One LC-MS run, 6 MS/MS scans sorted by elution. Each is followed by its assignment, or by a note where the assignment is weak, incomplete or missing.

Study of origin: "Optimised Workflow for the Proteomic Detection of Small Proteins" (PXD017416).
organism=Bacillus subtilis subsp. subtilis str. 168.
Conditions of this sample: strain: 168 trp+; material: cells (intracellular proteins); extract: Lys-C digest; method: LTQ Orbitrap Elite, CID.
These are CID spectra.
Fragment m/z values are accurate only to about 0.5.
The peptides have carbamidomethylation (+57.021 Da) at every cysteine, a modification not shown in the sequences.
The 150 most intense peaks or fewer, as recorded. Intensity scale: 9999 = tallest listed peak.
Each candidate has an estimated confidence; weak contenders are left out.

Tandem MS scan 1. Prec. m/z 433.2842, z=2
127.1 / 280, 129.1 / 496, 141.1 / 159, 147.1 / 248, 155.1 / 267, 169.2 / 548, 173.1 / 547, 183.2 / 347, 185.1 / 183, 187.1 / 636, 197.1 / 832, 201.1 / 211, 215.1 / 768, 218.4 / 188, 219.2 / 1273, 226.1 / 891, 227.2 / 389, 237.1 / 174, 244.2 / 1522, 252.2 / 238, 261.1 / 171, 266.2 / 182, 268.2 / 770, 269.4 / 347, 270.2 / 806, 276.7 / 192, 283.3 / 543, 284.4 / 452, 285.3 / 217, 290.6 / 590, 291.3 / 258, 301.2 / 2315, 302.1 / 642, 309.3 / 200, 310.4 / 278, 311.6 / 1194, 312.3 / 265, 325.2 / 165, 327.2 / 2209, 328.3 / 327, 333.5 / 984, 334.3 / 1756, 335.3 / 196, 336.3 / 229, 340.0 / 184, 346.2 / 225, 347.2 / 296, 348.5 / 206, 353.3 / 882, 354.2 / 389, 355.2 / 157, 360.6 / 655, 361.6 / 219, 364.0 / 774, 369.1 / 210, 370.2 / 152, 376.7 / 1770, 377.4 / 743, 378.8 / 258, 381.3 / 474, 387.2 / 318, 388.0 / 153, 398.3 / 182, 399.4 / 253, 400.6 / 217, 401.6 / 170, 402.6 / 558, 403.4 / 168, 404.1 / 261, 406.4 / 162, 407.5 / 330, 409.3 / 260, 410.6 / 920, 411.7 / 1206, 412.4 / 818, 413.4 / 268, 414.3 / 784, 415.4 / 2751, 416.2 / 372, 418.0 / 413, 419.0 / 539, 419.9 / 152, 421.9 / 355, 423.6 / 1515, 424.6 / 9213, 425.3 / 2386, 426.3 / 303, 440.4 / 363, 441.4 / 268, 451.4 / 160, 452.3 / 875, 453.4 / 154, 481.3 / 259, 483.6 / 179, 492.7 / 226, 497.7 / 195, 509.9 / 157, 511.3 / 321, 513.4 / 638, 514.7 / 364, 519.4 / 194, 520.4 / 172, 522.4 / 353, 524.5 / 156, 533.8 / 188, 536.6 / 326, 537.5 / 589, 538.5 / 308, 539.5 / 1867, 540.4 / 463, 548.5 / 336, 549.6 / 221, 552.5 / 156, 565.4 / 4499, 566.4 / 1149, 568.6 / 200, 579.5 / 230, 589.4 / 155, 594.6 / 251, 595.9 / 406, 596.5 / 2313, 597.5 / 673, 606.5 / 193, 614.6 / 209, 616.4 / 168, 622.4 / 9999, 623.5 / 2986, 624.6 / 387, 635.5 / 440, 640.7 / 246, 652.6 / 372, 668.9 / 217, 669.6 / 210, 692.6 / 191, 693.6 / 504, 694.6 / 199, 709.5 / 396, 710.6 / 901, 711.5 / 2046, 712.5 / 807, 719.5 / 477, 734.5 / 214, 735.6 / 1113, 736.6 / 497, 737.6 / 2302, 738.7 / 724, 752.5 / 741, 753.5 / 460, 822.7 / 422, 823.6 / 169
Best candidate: [Delta:H(2)C(2)]-IGRVLGPK
Chance of being right: 0.40
Alternative assignments: something else (0.60)
Peak identities:
147.1 y1
244.2 y2
301.2 y3
414.3 y4
513.4 y5
197.1 b2
353.3 b3
452.3 b4
565.4 b5
622.4 b6
719.5 b7
226.1 y2-H2O
336.3 b3-NH3
169.2 a2
424.6 prec-H2O^2+
453.4 b4 isotope
566.4 b5 isotope
623.5 b6 isotope

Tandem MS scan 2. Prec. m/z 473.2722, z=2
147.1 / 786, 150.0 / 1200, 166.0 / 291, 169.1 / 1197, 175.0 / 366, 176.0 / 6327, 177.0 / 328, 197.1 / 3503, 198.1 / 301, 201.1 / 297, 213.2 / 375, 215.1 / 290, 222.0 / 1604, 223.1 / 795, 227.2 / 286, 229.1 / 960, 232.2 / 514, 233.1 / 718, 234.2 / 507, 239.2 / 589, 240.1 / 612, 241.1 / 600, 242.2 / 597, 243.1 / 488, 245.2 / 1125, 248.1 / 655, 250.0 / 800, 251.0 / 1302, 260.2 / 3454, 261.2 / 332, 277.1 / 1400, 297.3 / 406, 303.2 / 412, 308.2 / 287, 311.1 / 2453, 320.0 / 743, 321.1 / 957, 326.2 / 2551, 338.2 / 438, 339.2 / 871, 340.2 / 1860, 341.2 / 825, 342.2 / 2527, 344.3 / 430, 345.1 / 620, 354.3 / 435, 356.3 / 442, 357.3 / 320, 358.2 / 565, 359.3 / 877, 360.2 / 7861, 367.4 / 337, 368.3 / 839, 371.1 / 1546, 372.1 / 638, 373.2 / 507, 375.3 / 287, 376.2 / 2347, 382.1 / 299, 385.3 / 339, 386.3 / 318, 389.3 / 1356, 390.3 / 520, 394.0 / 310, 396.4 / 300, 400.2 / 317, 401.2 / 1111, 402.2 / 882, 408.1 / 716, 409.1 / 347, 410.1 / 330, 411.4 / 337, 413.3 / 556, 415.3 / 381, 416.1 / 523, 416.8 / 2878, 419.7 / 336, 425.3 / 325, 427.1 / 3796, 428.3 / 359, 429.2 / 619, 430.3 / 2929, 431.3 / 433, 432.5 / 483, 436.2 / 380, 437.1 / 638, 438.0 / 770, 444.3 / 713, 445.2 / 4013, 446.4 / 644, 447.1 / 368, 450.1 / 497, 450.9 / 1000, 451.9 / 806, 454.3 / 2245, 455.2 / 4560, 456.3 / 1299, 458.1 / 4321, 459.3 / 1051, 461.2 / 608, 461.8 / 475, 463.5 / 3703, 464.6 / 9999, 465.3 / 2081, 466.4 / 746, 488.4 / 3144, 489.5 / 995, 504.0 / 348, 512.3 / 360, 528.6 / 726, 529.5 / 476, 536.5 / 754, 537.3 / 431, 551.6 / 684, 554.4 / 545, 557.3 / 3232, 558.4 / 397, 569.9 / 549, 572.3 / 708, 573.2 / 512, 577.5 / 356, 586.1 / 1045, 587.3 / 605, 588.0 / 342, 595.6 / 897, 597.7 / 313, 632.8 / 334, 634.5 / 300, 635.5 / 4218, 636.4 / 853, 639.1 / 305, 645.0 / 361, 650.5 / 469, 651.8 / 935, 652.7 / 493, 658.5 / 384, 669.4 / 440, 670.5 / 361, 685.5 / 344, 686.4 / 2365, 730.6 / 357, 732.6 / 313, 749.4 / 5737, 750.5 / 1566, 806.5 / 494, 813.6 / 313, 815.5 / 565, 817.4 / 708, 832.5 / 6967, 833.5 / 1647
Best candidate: [Delta:H(2)C(2)]-IGNFVEIK
Chance of being right: 0.60
Alternative assignments: something else (0.40)
Peak identities:
147.1 y1
260.2 y2
389.3 y3
488.4 y4
635.5 y5
749.4 y6
806.5 y7
197.1 b2
311.1 b3
458.1 b4
557.3 b5
686.4 b6
371.1 y3-H2O
169.1 a2
464.6 prec-H2O^2+
459.3 b4 isotope
489.5 y4 isotope
558.4 b5 isotope
636.4 y5 isotope
750.5 y6 isotope

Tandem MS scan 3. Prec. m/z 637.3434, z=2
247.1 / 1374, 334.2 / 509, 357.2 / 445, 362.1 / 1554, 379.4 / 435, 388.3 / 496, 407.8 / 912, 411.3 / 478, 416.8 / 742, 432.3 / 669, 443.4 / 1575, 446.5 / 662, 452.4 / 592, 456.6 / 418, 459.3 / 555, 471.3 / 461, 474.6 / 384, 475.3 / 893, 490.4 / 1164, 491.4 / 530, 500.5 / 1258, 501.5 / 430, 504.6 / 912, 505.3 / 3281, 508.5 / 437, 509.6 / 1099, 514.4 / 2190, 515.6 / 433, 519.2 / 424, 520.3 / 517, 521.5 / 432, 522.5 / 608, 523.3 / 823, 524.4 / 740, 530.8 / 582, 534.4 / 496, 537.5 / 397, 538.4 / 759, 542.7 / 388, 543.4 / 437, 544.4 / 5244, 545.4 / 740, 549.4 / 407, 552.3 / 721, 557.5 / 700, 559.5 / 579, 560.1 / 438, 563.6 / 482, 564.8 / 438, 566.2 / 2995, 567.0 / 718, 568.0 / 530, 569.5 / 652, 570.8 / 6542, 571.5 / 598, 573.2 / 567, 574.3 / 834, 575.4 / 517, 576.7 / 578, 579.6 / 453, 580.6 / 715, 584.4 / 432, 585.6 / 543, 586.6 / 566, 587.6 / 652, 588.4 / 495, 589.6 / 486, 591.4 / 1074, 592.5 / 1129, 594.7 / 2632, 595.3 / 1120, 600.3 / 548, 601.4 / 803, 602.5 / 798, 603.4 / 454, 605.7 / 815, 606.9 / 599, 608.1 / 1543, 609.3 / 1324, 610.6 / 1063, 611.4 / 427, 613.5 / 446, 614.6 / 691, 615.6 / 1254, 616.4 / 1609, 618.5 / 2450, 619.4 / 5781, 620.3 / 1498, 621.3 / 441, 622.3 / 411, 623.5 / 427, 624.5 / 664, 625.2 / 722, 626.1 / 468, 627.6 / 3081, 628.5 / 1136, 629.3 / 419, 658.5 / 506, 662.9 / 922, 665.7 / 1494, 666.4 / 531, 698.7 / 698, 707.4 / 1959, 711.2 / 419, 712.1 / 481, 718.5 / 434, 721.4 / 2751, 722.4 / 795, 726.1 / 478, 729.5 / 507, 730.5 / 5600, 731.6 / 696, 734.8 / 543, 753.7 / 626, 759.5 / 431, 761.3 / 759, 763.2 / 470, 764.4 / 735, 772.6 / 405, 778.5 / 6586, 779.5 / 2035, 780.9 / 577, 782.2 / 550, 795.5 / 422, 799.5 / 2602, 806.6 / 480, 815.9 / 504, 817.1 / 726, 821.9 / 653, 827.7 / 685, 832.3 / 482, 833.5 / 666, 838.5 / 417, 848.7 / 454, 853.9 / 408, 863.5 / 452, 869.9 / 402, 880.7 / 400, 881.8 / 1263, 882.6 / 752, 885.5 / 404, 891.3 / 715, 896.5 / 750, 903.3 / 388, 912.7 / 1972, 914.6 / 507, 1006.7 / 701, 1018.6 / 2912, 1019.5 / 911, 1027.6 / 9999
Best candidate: [Delta:H(2)C(2)]-DGYIRVPSILD
Chance of being right: 0.85
Alternative assignments: something else (0.15)
Modifications: an acetaldehyde adduct on the N-terminus
Calculated mass: 1272.6714 Da
Peak identities:
247.1 y2
544.4 y5
799.5 y7
912.7 y8
362.1 b3
475.3 b4
730.5 b6
914.6 b8
1027.6 b9
514.4 b9^2+
570.8 b10^2+
896.5 b8-H2O
334.2 a3
545.4 y5 isotope
731.6 b6 isotope

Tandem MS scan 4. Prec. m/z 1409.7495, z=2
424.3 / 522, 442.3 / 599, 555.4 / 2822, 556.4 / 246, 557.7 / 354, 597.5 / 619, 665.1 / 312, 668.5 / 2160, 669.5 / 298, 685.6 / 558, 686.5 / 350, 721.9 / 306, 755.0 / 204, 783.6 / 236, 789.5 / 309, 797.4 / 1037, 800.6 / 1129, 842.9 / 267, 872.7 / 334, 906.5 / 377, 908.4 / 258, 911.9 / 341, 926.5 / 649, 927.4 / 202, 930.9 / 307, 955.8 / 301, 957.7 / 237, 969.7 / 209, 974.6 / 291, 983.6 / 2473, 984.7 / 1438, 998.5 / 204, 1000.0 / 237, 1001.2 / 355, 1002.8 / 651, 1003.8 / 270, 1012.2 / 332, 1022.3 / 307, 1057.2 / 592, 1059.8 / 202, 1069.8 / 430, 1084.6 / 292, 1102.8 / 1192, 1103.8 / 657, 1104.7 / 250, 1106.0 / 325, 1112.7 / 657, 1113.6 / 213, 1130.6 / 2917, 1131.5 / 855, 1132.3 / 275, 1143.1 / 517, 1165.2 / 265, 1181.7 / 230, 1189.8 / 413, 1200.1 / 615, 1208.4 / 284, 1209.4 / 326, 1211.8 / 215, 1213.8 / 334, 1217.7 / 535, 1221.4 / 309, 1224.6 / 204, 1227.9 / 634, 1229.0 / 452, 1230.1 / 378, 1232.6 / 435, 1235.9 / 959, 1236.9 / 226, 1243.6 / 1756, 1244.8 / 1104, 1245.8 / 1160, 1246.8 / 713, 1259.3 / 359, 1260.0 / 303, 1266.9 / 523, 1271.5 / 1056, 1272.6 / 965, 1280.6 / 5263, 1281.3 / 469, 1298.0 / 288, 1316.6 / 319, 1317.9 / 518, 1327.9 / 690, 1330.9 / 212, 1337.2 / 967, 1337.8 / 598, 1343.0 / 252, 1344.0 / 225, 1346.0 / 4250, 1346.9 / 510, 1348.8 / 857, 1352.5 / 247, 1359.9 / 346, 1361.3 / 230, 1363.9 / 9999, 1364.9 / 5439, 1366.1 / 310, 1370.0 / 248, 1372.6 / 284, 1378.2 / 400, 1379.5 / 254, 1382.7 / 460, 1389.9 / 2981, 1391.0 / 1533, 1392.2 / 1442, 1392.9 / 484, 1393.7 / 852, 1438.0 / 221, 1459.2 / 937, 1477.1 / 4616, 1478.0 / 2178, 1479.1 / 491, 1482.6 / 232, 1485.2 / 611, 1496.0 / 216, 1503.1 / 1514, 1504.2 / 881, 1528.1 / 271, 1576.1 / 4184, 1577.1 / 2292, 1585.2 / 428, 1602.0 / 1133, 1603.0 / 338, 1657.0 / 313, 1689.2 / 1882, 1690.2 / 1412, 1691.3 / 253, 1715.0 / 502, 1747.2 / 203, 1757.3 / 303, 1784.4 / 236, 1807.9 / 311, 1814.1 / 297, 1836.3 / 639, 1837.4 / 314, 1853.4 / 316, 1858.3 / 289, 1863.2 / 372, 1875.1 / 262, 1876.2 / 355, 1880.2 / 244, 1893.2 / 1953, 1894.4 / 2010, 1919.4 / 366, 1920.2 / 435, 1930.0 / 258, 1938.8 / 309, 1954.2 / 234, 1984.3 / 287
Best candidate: [Delta:H(2)C(2)]-ASEQLLEEGFIVLPYTSDDVVLARK
Chance of being right: 0.90
Alternative assignments: none
Modifications: an acetaldehyde adduct on the N-terminus
Calculated mass: 2817.4800 Da
Peak identities:
685.6 y6
800.6 y7
1266.9 y11
1363.9 y12
1477.1 y13
1576.1 y14
1689.2 y15
1836.3 y16
1893.2 y17
442.3 b4
555.4 b5
668.5 b6
797.4 b7
926.5 b8
983.6 b9
1130.6 b10
1243.6 b11
1337.2 b24^2+
783.6 y7-NH3
424.3 b4-H2O
1112.7 b10-H2O
1102.8 a10
556.4 b5 isotope
669.5 b6 isotope
927.4 b8 isotope
984.7 b9 isotope
1131.5 b10 isotope
1364.9 y12 isotope
1478.0 y13 isotope
1577.1 y14 isotope
1690.2 y15 isotope
1837.4 y16 isotope

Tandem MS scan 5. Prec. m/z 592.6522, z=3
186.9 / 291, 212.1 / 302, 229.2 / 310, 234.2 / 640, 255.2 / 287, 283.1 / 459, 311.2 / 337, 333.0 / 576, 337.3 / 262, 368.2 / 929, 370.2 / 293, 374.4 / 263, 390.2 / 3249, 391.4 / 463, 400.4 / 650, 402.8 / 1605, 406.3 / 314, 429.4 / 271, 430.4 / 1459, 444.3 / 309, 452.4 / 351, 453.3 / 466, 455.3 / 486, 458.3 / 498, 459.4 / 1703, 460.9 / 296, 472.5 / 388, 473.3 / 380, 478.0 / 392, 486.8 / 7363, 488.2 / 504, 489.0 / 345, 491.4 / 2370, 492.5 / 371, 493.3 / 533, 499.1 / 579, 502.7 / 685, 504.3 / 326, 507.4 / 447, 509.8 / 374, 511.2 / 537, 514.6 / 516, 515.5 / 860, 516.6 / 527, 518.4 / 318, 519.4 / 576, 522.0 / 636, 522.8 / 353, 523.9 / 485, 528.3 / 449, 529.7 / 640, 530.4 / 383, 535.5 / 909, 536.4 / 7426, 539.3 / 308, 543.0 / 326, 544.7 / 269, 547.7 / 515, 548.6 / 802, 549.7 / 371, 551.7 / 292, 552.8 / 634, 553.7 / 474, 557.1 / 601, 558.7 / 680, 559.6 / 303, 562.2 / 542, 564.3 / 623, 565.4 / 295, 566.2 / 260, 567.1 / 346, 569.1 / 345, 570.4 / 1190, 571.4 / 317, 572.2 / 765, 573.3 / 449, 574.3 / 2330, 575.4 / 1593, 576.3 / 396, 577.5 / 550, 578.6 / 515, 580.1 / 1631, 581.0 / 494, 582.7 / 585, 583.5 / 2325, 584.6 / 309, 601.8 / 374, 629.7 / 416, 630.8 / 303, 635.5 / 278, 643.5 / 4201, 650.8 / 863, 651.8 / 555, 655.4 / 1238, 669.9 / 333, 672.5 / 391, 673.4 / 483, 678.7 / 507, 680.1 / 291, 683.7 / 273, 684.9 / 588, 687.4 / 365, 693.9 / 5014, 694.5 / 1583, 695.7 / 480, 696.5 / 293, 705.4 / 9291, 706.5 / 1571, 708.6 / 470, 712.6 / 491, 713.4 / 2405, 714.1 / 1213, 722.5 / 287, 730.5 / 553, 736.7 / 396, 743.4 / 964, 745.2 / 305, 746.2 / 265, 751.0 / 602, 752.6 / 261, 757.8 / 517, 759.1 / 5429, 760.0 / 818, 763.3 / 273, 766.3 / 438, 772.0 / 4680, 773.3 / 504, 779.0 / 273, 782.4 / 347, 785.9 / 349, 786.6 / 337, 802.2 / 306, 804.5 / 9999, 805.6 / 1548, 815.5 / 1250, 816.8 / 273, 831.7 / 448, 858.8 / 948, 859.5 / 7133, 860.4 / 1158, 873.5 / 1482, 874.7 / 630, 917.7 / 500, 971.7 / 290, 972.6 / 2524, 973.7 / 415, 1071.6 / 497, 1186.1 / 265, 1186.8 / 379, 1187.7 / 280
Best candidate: [Delta:H(2)C(2)]-VEIFSAGEIVDVTGVSK
Chance of being right: 0.85
Alternative assignments: something else (0.15)
Modifications: an acetaldehyde adduct on the N-terminus
Calculated mass: 1774.9353 Da
Peak identities:
234.2 y2
390.2 y4
491.4 y5
705.4 y7
804.5 y8
402.8 y8^2+
459.4 y9^2+
255.2 b2
368.2 b3
673.4 b6
730.5 b7
859.5 b8
430.4 b8^2+
972.6 b9
486.8 b9^2+
1071.6 b10
536.4 b10^2+
643.5 b12^2+
693.9 b13^2+
772.0 b15^2+
815.5 b16^2+
655.4 b6-H2O
574.3 a5
713.4 b14-H2O^2+ or b7-NH3
391.4 y4 isotope
492.5 y5 isotope
706.5 y7 isotope
805.6 y8 isotope
860.4 b8 isotope
973.7 b9 isotope

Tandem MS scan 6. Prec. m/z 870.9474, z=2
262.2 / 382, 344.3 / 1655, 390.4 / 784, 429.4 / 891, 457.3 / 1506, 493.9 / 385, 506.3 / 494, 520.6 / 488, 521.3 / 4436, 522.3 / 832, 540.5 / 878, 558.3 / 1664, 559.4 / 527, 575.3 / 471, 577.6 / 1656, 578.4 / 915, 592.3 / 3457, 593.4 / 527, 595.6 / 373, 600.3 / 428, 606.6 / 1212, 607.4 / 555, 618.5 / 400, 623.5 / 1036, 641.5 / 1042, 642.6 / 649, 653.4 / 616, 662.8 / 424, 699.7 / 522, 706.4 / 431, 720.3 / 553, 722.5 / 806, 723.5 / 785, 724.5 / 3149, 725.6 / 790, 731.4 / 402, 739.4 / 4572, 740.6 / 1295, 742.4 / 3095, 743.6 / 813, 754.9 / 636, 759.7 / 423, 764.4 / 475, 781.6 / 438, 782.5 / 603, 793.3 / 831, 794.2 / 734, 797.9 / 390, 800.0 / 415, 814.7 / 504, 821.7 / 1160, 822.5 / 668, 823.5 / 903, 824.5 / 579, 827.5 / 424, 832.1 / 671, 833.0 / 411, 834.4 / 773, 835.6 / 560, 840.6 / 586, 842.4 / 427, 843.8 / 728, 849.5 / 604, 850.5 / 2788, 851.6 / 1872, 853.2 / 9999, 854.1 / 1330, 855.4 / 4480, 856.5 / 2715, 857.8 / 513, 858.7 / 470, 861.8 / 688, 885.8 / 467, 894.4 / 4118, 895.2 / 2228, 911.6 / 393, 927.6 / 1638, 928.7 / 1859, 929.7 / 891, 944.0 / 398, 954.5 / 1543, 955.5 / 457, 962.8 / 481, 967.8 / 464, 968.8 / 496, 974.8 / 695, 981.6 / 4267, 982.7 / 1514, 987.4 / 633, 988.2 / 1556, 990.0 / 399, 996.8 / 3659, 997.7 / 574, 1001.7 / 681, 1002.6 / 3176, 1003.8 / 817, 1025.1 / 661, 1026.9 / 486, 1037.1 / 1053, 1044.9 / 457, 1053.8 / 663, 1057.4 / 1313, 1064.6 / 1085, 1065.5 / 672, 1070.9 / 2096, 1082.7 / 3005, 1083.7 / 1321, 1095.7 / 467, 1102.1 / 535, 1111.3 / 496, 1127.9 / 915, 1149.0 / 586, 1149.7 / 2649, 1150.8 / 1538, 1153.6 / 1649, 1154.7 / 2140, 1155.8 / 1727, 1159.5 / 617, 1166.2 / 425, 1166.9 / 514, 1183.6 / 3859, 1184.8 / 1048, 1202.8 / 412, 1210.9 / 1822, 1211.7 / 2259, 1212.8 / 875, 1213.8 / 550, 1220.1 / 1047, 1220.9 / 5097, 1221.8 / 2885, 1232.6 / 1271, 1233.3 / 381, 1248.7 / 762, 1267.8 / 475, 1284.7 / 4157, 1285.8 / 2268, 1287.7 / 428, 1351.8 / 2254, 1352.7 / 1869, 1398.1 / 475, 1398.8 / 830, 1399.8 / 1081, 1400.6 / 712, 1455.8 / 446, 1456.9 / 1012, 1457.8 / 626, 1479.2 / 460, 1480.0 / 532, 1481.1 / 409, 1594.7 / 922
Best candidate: [Delta:H(2)C(2)]-LGFITTTLEFAMQDK
Chance of being right: 0.85
Alternative assignments: something else (0.15)
Modifications: an acetaldehyde adduct on the N-terminus
Calculated mass: 1739.8804 Da
Peak identities:
262.2 y2
390.4 y3
521.3 y4
592.3 y5
739.4 y6
981.6 y8
1082.7 y9
1183.6 y10
1284.7 y11
344.3 b3
457.3 b4
558.3 b5
1002.6 b9
1149.7 b10
1220.9 b11
1351.8 b12
1594.7 b14
722.5 y6-NH3
850.5 y7-H2O
1064.6 y9-H2O
641.5 b6-H2O
742.4 b7-H2O
429.4 a4
522.3 y4 isotope
559.4 b5 isotope
593.4 y5 isotope
740.6 y6 isotope
743.6 b7-H2O isotope
851.6 y7-H2O isotope
982.7 y8 isotope
1003.8 b9 isotope
1065.5 y9-H2O isotope
1083.7 y9 isotope
1150.8 b10 isotope
1184.8 y10 isotope
1221.8 b11 isotope
1285.8 y11 isotope
1352.7 b12 isotope